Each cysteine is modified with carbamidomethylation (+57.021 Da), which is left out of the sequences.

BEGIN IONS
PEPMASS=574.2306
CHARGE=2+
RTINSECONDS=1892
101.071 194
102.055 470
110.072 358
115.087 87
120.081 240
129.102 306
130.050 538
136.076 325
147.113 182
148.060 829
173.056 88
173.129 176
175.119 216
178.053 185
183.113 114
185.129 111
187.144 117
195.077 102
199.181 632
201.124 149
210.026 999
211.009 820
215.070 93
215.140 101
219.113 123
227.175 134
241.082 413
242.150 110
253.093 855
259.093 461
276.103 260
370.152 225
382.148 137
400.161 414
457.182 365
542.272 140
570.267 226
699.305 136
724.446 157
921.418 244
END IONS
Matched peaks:
m/z 102.06: Imm-E
m/z 110.07: Imm-H
m/z 120.08: Imm-F
m/z 130.05: y1-H2O
m/z 148.06: y1
m/z 253.09: b2
m/z 259.09: y2-H2O
m/z 382.15: b3-H2O
m/z 400.16: b3
m/z 457.18: b4
m/z 542.27: a5
m/z 570.27: b5
m/z 699.31: b6
Assignment: DHFGLEGDEE, firm
Precursor mass error: +0.1 ppm; Explained intensity: 44%; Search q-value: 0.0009; Precursor neutral mass: 1146.447 Da; Order taken from the database: D1-H2, G7-E9

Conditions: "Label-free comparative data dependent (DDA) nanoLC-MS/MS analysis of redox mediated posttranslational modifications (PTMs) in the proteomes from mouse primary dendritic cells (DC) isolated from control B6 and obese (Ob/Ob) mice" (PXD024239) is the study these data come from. Material from Mus musculus was analysed. Splenic dendritic cells (Flt3-L expanded) lysed; reduced (TCEP), alkylated (iodoacetamide), digested with Lys-C, trypsin and Glu-C; C18 desalted. Easy nLC 1000, 120 min gradient, Q Exactive HF positive DDA top15 HCD; technical duplicates. The proteins underwent trypsin digestion. MS instrument: Q Exactive HF.